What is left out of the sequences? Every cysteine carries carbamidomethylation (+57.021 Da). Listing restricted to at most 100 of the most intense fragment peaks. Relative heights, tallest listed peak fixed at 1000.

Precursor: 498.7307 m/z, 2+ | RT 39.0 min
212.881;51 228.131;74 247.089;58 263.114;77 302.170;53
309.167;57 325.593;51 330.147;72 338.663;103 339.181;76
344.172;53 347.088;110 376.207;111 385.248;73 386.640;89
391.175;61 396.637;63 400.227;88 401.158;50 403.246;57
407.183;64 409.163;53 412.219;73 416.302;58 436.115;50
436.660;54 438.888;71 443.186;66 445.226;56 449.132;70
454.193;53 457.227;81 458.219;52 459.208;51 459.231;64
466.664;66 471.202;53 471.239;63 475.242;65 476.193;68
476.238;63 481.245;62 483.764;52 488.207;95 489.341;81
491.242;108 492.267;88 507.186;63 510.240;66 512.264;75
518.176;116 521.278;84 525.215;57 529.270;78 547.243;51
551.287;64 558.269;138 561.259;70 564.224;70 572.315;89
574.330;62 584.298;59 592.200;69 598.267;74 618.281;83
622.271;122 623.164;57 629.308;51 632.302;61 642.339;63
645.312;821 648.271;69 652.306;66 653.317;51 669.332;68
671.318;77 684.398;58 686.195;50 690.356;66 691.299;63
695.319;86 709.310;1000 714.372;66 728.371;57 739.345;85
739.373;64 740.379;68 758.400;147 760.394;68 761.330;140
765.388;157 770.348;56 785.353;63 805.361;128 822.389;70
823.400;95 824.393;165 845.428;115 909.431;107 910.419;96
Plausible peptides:
1. SSISM(ox)NRW [99%]
Mods: oxidation on M5; Elemental formula: C41H65N13O14S; Calculated monoisotopic mass: 995.4495 Da; From protein: Probable mitochondrial-processing peptidase subunit beta (qcr1, Q9P7X1); Protein positions: 450-457; Taxon: Schizosaccharomyces pombe; Measured neutral mass: 995.447 Da; Order not fixed by the main ion series: N6-W8
Assignments:
709.310 y5
645.312 y5-CH4SO
758.400 y6-CH4SO
805.361 y6-NH3
622.271 y4
845.428 y7-CH4SO
909.431 y7
822.389 y6
475.242 y3
691.299 y5-H2O
728.371 b7-CH4SO
344.172 y2-NH3
458.219 y3-NH3

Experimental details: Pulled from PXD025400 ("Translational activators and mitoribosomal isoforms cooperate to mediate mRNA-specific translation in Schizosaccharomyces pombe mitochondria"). The sample was obtained from Schizosaccharomyces pombe 927. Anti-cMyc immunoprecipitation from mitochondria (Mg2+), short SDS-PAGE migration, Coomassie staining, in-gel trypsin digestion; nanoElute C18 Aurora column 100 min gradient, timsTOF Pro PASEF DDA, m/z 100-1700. Experimental condition: material: mitochondria; extract: anti-cMyc immunoprecipitate. Protein cleavage by trypsin. The spectra were recorded on timsTOF Pro.